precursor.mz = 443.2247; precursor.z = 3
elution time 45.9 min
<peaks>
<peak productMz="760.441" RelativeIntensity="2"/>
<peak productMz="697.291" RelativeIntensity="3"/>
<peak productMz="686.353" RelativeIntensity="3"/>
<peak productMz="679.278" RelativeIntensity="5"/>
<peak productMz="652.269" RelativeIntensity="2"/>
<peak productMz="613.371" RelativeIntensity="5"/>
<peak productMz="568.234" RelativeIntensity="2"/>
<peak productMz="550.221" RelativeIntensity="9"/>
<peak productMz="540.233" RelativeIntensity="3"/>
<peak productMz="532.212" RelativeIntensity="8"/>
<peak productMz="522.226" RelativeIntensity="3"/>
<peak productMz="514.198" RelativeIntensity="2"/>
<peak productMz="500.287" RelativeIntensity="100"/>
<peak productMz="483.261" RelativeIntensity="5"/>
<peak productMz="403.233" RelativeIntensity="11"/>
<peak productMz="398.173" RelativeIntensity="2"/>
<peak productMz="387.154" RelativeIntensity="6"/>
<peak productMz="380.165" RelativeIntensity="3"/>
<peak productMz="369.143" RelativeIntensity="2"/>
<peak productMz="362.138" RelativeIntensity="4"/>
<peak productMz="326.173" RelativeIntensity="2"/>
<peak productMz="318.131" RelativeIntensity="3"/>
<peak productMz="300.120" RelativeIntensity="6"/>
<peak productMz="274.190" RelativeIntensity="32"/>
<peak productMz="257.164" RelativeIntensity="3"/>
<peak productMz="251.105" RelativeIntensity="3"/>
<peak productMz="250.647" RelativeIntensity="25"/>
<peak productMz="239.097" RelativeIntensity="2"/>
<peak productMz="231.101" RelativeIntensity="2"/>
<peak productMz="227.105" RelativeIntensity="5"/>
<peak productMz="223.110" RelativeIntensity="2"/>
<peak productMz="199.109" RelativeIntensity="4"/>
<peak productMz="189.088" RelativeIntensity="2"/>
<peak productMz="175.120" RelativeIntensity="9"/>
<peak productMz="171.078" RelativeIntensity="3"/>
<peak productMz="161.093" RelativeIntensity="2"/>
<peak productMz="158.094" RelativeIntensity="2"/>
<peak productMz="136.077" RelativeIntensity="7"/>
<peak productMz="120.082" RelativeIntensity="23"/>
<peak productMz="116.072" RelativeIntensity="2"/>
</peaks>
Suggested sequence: STESYFIPEVR
Confidence: 0.99
Calculated monoisotopic mass: 1326.6456 Da | Share of listed intensity explained: 89% | Organism: Homo sapiens | Neutral mass: 1326.652 Da | Order not fixed by the main ion series: S1-T2, S4-Y5
Peak labels: immonium F = 120.082, immonium Y = 136.077, y1-NH3 = 158.094, a2 = 161.093, b2-H2O = 171.078, y1 = 175.120, b2 = 189.088, PE-CO internal = 199.109, SY-CO internal = 223.110, PE internal = 227.105, TE internal = 231.101, y4^2 = 250.647, SY internal = 251.105, y2-NH3 = 257.164, y2 = 274.190, b3-H2O = 300.120, b3 = 318.131, PEV internal = 326.173, SYF-H2O internal = 380.165, b4-H2O = 387.154, SYF internal = 398.173, y3 = 403.233, y4-NH3 = 483.261, y4 = 500.287, a5 = 540.233, b5-H2O = 550.221, b5 = 568.234, y5 = 613.371, b6-H2O = 697.291, y6 = 760.441

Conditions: The origin of the sample is Homo sapiens. Enzyme: trypsin. Tandem mass spectra were obtained by HCD.